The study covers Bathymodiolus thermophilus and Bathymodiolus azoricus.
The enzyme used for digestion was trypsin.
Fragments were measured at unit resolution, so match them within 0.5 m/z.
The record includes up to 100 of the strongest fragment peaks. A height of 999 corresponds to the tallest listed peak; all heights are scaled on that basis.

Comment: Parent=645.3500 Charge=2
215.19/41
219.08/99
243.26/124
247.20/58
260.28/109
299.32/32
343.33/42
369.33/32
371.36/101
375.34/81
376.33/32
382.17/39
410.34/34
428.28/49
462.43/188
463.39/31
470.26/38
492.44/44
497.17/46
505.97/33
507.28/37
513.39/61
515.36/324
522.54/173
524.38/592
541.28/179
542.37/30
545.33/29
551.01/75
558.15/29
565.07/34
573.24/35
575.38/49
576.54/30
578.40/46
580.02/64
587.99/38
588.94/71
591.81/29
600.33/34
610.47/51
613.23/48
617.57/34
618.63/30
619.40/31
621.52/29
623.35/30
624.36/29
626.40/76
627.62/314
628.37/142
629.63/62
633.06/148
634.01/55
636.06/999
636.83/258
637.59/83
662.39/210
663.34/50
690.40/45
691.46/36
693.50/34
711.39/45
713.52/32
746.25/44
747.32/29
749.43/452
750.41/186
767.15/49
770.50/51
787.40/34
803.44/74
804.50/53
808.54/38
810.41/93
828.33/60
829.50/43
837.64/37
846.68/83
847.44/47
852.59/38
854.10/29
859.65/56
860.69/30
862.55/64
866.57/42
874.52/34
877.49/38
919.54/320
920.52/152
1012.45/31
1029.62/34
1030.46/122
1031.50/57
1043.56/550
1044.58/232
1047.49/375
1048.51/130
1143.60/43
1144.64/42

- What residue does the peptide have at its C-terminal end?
  Residue: lysine (K).

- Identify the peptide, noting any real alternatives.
  IEQGLSSISDLK
Chance of being right: 99%

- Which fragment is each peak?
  [(215.19, "a2"), (243.26, "b2"), (260.28, "y2"), (343.33, "a3"), (371.36, "b3"), (375.34, "y3"), (410.34, "b4-H2O"), (428.28, "b4"), (462.43, "y4"), (463.39, "y4 M+1"), (513.39, "a5"), (515.36, "y10-H2O++"), (524.38, "y10++ or b5-NH3"), (541.28, "b5"), (542.37, "b5 M+1"), (575.38, "y5"), (636.06, "parent-H2O++"), (662.39, "y6"), (663.34, "y6 M+1"), (749.43, "y7"), (750.41, "y7 M+1"), (810.41, "b8-H2O"), (828.33, "b8"), (862.55, "y8"), (919.54, "y9"), (920.52, "y9 M+1"), (1012.45, "b10-H2O"), (1029.62, "y10-H2O"), (1030.46, "b10"), (1031.50, "b10 M+1"), (1047.49, "y10"), (1048.51, "y10 M+1"), (1143.60, "b11")]

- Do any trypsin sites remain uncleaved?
  Zero.

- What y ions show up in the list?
  y2, y3, y4, y5, y6, y7, y8, y9 and y10.